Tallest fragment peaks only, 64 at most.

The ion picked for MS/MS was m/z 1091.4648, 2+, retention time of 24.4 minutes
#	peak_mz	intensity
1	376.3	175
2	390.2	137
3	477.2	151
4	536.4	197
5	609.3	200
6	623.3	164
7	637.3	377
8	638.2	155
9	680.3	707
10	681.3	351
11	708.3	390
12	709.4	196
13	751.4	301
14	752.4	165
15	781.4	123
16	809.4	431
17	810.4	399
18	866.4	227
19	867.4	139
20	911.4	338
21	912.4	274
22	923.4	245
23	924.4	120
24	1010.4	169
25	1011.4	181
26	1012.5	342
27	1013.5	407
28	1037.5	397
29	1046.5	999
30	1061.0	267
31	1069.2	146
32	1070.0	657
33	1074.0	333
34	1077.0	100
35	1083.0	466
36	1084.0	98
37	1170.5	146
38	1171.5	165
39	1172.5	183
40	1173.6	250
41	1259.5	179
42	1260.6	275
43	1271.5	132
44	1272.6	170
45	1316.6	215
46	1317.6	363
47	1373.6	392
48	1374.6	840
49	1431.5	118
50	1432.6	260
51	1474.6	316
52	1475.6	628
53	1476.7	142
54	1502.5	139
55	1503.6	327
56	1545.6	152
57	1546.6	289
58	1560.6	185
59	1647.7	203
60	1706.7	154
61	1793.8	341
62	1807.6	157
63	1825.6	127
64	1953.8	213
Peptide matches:
1. (+229.16)-C(+57.02)SC(+57.02)ATGGSC(+57.02)TC(+57.02)AGSC(+57.02)K(+229.16), probability 0.99
PTMs: a TMT 6/10/11-plex tag on the N-terminus, carbamidomethylation on C1, carbamidomethylation on C3, carbamidomethylation on C9, carbamidomethylation on C11, carbamidomethylation on C15 and a TMT 6/10/11-plex tag on K16
Formula: C76[13C]8H142N24[15N]2O31S5
Monoisotopic mass: 2180.9147 Da
Matched intensity: 44%
Bonds covered: 15 of 15
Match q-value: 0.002
Source protein: Metallothionein-1E (MT1E, P04732)
Species: Homo sapiens
Ions assigned:
376.3: y1
536.4: y2
623.3: y3
680.3: y4
751.4: y5
911.4: y6
1012.5: y7
1172.5: y8
1259.5: y9
1316.6: y10
1373.6: y11
1474.6: y12
1545.6: y13
390.2: b1
477.2: b2
637.3: b3
708.3: b4
809.4: b5
866.4: b6
923.4: b7
1010.4: b8
1170.5: b9
1271.5: b10
1431.5: b11
1502.5: b12
609.3: a3
781.4: a5
638.2: b3 M+1
681.3: y4 M+1
709.4: b4 M+1
752.4: y5 M+1
867.4: b6 M+1
924.4: b7 M+1

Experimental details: Sample organism: Homo sapiens. Conditions of this sample: fraction: 17. Digestion protease: trypsin. Peptides were fragmented with CID and the spectra were recorded on Orbitrap Fusion Lumos. The fragment scans are low resolution (about ±0.5 m/z).